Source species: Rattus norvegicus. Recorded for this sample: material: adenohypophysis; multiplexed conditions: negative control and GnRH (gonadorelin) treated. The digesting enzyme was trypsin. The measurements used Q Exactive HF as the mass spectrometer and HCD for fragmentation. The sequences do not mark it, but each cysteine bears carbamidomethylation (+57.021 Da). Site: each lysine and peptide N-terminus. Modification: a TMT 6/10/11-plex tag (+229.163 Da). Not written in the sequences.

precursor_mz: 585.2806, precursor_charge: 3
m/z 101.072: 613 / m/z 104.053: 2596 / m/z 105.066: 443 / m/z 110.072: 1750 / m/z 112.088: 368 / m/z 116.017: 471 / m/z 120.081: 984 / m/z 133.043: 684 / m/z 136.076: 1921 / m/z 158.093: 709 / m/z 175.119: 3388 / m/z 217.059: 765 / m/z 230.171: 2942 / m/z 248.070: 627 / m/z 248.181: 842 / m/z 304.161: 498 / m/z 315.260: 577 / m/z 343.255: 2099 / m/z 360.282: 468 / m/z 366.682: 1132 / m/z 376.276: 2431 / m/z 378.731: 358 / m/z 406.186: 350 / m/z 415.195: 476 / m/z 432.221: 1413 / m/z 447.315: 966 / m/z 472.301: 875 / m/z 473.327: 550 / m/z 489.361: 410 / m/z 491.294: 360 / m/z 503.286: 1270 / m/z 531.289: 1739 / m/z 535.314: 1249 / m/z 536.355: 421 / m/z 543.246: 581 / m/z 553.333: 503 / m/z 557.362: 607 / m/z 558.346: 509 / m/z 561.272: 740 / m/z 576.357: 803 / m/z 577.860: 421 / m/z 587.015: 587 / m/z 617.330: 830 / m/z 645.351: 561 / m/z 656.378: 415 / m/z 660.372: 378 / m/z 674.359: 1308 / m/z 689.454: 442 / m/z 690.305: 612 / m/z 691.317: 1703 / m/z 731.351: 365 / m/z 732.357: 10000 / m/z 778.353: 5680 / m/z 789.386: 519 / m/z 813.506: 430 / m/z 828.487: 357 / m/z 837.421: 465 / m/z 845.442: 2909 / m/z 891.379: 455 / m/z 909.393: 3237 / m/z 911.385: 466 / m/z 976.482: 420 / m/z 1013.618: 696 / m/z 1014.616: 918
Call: LCNDLMSCVQER (99%)
PTMs: only the fixed ones | Share of listed intensity explained: 61% | Bond coverage: 11 of 11 | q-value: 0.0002 | Protein: Protein kinase C and casein kinase substrate in neurons protein 1 (Pacsin1, Q9Z0W5) | Position in protein: 35-46 | Residues the ladder does not order: none
Fragment ions:
m/z 101.072: 613 [Q immonium] / m/z 104.053: 2596 [M immonium] / m/z 105.066: 443 [none] / m/z 110.072: 1750 [none] / m/z 112.088: 368 [R-17 immonium] / m/z 116.017: 471 [none] / m/z 120.081: 984 [none] / m/z 133.043: 684 [C(cam) immonium] / m/z 136.076: 1921 [none] / m/z 158.093: 709 [y1-17] / m/z 175.119: 3388 [y1] / m/z 217.059: 765 [none] / m/z 230.171: 2942 [cleaved tag] / m/z 248.070: 627 [int SC] / m/z 248.181: 842 [none] / m/z 304.161: 498 [y2] / m/z 315.260: 577 [a1] / m/z 343.255: 2099 [b1] / m/z 360.282: 468 [none] / m/z 366.682: 1132 [none] / m/z 376.276: 2431 [none] / m/z 378.731: 358 [none] / m/z 406.186: 350 [none] / m/z 415.195: 476 [y3-17] / m/z 432.221: 1413 [y3] / m/z 447.315: 966 [none] / m/z 472.301: 875 [none] / m/z 473.327: 550 [none] / m/z 489.361: 410 [none] / m/z 491.294: 360 [none] / m/z 503.286: 1270 [b2] / m/z 531.289: 1739 [y4] / m/z 535.314: 1249 [none] / m/z 536.355: 421 [none] / m/z 543.246: 581 [none] / m/z 553.333: 503 [none] / m/z 557.362: 607 [none] / m/z 558.346: 509 [none] / m/z 561.272: 740 [none] / m/z 576.357: 803 [none] / m/z 577.860: 421 [none] / m/z 587.015: 587 [none] / m/z 617.330: 830 [b3] / m/z 645.351: 561 [none] / m/z 656.378: 415 [none] / m/z 660.372: 378 [none] / m/z 674.359: 1308 [none] / m/z 689.454: 442 [none] / m/z 690.305: 612 [none] / m/z 691.317: 1703 [y5] / m/z 731.351: 365 [none] / m/z 732.357: 10000 [b4] / m/z 778.353: 5680 [y6] / m/z 789.386: 519 [none] / m/z 813.506: 430 [none] / m/z 828.487: 357 [none] / m/z 837.421: 465 [none] / m/z 845.442: 2909 [b5] / m/z 891.379: 455 [y7-18] / m/z 909.393: 3237 [y7] / m/z 911.385: 466 [none] / m/z 976.482: 420 [b6] / m/z 1013.618: 696 [none] / m/z 1014.616: 918 [none]